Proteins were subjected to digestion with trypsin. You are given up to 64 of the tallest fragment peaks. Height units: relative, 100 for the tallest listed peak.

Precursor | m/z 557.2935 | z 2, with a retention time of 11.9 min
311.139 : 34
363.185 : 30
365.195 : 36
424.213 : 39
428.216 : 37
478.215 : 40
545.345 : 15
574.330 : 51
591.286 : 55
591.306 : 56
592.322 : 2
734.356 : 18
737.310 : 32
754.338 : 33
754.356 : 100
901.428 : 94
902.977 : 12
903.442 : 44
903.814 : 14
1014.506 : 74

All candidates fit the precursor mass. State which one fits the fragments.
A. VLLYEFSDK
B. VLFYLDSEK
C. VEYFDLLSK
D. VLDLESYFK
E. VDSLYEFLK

B, which is VLFYLDSEK. For the b and y ions, the match counts are 2 for A, 6 for B, 1 for C, 2 for D and 1 for E.

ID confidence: confident
Ion assignments: 363.185 [y3] | 478.215 [y4] | 591.306 [y5] | 754.356 [y6] | 901.428 [y7] | 1014.506 [y8] | 311.139 [internal FY]